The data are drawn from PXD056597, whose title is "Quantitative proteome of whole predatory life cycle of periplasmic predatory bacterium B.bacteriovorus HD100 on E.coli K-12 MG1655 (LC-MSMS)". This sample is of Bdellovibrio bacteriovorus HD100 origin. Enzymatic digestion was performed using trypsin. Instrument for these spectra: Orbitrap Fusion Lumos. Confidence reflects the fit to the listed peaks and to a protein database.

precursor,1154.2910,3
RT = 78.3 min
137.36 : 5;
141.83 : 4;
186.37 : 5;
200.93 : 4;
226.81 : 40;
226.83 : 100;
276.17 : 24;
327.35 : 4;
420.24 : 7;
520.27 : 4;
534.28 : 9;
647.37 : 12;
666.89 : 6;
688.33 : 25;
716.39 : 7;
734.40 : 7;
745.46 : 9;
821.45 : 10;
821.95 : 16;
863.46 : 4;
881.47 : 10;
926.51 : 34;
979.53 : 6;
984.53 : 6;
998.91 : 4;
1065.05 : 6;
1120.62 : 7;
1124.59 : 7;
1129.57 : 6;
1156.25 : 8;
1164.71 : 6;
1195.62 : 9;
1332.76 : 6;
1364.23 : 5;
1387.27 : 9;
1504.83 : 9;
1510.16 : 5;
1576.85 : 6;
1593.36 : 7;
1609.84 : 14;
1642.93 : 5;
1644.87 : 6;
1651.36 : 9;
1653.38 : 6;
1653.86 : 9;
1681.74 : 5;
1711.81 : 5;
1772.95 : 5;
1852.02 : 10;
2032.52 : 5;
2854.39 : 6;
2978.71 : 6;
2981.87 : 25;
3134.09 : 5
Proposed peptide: [TMTpro]-DNISFGTGVTVVDPLHGDIVK[TMTpro]PAEDTR
Probability correct: 0.99
Elemental formula: C140[13C]14H248N36[15N]4O49; Mass error: +0.5 ppm; Share of listed intensity explained: 44%; Bonds covered: 13 of 26; Protein match: Uncharacterized protein (Bd3000, Q6MIZ4); Protein's organism: Bdellovibrio bacteriovorus; Neutral mass: 3459.851 Da
Peak assignments:
mz,ion
926.51,y(14)^2
688.33,y(6)
276.17,y(2)
821.95,y(12)^2 13C
1609.84,b(13)
647.37,b(3)
1852.02,y(14)
881.47,b(5)
821.45,y(12)^2
1504.83,y(11)
534.28,b(2)
1195.62,b(9)
1387.27,b(21)^2
734.40,b(4)
1593.36,b(25)^2
1120.62,y(7)
420.24,b(1)
716.39,b(4)-H2O
666.89,y(9)^2
1332.76,y(9)
1065.05,b(18)^2
1364.23,y(23)^2
863.46,b(5)-H2O